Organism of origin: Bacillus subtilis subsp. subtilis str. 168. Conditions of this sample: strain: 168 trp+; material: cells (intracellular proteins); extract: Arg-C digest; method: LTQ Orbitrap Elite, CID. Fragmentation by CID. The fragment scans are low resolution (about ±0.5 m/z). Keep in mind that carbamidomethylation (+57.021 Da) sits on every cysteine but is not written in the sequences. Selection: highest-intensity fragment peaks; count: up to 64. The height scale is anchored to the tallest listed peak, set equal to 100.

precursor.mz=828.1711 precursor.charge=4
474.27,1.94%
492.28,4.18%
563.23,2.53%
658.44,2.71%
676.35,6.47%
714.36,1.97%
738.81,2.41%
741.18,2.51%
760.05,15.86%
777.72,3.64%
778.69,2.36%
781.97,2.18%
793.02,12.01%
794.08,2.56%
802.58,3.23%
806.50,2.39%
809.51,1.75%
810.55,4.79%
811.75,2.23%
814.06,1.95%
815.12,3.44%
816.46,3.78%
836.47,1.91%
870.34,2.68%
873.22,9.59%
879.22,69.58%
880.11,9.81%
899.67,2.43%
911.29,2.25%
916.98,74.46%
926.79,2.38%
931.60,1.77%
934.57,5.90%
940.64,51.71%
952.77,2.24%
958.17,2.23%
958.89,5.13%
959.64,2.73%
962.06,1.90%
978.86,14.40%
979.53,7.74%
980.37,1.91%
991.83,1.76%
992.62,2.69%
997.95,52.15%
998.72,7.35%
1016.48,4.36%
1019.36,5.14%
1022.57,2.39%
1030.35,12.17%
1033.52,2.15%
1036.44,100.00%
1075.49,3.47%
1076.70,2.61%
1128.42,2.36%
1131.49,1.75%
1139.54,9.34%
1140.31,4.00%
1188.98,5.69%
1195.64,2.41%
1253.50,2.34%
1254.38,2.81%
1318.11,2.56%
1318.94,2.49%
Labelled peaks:
492.28	b(5)
563.23	b(6)
658.44	b(7)-H2O
676.35	b(7)
760.05	y(21)³⁺
793.02	y(22)³⁺
802.58	y(7)
873.22	y(24)-H2O³⁺ or y(24)-NH3³⁺
916.98	y(25)³⁺
926.79	y(16)²⁺
931.60	y(8)
940.64	y(26)³⁺
978.86	y(27)³⁺
997.95	y(28)³⁺
1030.35	y(29)-H2O³⁺ or y(29)-NH3³⁺
1033.52	b(10)
1139.54	y(21)²⁺
Peptide: GFDGDALEEVGAIIALALKNHEDEGKLEEAR, 0.99
Elemental formula: C143H229N39O51; Theoretical neutral mass: 3308.6525 Da; Intensity explained: 47%; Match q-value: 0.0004; Protein: Serine hydroxymethyltransferase (glyA, P39148); Position in protein: 367-397; Residues the ladder does not order: G1-D3, G11-A15, L16-D23, G25-R31